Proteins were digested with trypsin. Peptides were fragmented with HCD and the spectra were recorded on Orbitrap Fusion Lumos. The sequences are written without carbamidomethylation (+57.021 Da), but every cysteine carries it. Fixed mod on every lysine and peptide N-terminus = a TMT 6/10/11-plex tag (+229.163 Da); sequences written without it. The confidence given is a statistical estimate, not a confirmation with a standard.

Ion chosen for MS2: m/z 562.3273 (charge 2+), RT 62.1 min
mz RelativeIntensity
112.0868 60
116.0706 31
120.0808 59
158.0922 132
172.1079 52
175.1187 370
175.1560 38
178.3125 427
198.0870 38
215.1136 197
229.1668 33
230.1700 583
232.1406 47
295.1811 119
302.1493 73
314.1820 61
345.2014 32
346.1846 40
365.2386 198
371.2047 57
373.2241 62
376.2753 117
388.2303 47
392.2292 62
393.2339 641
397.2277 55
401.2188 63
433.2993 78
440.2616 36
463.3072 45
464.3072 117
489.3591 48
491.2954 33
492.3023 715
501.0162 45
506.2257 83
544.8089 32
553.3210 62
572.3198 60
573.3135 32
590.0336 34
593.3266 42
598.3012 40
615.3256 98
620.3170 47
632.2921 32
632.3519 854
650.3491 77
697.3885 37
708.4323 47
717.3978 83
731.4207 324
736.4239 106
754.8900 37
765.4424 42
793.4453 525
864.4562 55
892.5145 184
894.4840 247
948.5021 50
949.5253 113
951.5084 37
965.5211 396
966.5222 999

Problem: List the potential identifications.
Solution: YVPFGVGR
Conf.: very strong

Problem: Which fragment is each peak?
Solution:
112.0868 immonium R-NH3
120.0808 immonium F
158.0922 y1-NH3+
175.1187 y1+
215.1136 y2-NH3+
230.1700 intact tag
232.1406 y2+
302.1493 int(PFG)
314.1820 y3-NH3+
365.2386 a1+
371.2047 y4-NH3+
388.2303 y4+
393.2339 b1+
401.2188 int(VPFG)
464.3072 a2+
492.3023 b2+
553.3210 prec-H2O++
615.3256 y6-NH3+
632.3519 y6+
708.4323 a4+
731.4207 y7+
736.4239 b4+
793.4453 b5+
892.5145 b6+